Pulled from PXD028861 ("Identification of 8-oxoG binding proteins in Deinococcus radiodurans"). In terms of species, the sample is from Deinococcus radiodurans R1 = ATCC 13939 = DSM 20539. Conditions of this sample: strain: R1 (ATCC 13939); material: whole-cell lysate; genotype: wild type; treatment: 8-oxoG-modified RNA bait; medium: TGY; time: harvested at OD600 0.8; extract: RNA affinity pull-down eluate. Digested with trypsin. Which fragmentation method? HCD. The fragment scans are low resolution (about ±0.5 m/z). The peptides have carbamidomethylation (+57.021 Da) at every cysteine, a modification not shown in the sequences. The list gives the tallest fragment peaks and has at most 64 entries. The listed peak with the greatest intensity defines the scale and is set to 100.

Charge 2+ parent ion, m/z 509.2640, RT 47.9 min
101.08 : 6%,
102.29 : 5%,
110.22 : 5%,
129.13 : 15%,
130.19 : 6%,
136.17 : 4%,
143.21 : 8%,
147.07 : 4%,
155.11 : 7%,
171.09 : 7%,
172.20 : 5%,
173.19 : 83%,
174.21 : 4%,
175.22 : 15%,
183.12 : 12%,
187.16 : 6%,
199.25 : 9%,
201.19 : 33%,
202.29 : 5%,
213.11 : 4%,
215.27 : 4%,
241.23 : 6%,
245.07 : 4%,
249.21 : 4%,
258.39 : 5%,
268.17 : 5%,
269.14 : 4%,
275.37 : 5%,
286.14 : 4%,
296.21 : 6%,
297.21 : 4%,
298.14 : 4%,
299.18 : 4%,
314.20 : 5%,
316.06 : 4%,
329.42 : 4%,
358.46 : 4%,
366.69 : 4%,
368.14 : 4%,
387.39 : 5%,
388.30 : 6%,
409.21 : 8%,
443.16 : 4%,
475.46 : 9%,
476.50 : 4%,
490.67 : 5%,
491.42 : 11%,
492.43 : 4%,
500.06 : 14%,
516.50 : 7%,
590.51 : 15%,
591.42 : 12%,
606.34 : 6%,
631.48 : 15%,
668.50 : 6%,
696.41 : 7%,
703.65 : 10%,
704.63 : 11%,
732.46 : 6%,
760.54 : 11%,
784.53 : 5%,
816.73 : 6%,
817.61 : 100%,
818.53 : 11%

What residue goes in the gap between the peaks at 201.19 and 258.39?
The match is glycine (G): gap 57.20, residue mass 57.02.

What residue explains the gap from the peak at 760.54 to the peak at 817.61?
A gap of 57.07 fits glycine (G), residue mass 57.02.

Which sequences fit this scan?
SLGEDELVR, probability 0.99

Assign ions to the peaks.
ion	m/z
y7	817.61
a2	173.19
b2	201.19
y1	175.22
y5	631.48
b2-H2O	183.12
y7 M+1	818.53
y6	760.54
y7 2+	409.21
y4	516.50
b3	258.39

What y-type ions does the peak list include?
y1, y4, y5, y6 and y7.